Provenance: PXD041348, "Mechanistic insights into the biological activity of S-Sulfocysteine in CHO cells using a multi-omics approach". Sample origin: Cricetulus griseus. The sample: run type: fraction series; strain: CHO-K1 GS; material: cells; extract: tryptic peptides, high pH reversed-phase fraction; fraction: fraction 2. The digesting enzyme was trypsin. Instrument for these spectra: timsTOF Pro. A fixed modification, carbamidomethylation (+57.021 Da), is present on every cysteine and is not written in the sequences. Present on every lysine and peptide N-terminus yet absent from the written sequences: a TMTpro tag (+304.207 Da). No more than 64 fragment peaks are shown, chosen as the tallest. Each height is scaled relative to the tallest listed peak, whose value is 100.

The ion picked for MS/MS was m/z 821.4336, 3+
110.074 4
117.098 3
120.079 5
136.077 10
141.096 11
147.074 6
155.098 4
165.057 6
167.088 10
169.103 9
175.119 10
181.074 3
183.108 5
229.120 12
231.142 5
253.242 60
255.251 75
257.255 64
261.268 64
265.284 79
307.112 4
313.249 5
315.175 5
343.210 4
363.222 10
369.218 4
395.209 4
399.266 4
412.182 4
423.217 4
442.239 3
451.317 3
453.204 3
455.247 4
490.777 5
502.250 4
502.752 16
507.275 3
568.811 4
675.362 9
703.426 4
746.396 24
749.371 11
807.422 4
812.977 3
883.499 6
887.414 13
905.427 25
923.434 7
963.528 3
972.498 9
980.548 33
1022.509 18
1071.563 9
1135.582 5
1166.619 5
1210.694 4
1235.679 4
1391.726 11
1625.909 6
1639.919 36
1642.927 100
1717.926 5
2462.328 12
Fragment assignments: 175.12 -> y1 | 883.50 -> y8 | 980.55 -> y9 | 490.78 -> y9 2+ | 1166.62 -> y11 | 1391.73 -> y13 | 675.36 -> b4 | 746.40 -> b5 | 972.50 -> b7 | 1071.56 -> b8 | 963.53 -> y9-NH3
Candidate: DPSAAPEVPQGEPPALDALQR
Estimated confidence: 0.90
Other candidates: -
Elemental formula: C101[13C]7H173N27[15N]2O36
Monoisotopic mass: 2461.2774 Da
Precursor mass error: +0.7 ppm
Explained intensity: 14%
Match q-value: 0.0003
Order not shown by the fragments: D1-A4, P6-E7, P9-Q10, G11-E12, P14-Q20